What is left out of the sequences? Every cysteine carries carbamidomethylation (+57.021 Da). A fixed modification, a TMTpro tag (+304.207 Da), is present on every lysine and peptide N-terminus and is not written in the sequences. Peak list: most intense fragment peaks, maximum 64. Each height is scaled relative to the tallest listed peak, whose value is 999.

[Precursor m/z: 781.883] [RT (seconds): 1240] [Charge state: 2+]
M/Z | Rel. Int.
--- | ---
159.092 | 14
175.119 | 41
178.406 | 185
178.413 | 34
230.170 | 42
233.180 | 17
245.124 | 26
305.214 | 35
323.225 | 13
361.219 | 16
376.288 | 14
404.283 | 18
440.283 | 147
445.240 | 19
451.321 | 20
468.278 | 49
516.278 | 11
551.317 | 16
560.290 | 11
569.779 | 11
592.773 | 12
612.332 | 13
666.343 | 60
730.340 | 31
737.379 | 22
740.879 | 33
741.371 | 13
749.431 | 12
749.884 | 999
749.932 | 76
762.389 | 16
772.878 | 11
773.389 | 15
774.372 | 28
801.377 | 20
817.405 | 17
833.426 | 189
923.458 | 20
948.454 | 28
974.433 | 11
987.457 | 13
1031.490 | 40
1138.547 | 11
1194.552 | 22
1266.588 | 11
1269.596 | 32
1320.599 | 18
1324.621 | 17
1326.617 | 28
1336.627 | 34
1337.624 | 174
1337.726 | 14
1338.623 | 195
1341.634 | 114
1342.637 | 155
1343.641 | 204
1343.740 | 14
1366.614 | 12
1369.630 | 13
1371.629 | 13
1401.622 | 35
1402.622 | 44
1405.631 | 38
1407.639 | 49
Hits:
1. YM[Oxidation]DAWNTVSR (0.99)
Molecular formula: C62[13C]7H104N16[15N]2O21S | Theoretical neutral mass: 1561.7520 Da | Explained intensity: 50% | Bond coverage: 7 of 9 | Source protein: Mitochondrial import inner membrane translocase subunit Tim13 (TIMM13, Q9Y5L4) | Residues: 73-82 | Measured neutral mass: 1561.751 Da
Peaks accounted for: 175.12 [y1 +R]; 361.22 [y3 +VS]; 762.39 [y6 +WNT]; 833.43 [y7 +A]; 948.45 [y8 +D]; 468.28 [b1 +Y]; 730.34 [b3 +M[Oxidation]D]; 801.38 [b4 +A]; 987.46 [b5 +W]; 245.12 [y2-NH3]; 445.24 [y4-NH3]; 1031.49 [y9-CH4SO]; 551.32 [b2-CH4SO]; 666.34 [b3-CH4SO]; 737.38 [b4-CH4SO]; 923.46 [b5-CH4SO]; 1138.55 [b7-CH4SO]; 1371.63 [b9-NH3]; 440.28 [a1]; 749.88 [prec-CH4SO 2+]; 772.88 [prec-H2O 2+]; 159.09 [imm W]; 305.21 [tag ion]

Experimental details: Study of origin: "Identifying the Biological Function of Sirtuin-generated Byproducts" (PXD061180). Source organism: Homo sapiens. The sample: strain: HCT116; material: cell lysate; extract: soluble fraction after 48-58 °C heat gradient; multiplexed treatments: water control, O-acetyl-ADP-ribose, ADP-ribose, nicotinamide, NAD, AMP (1 mM each). Digestion: trypsin. The mass spectrometer used was Orbitrap Fusion Lumos, with HCD as the fragmentation method.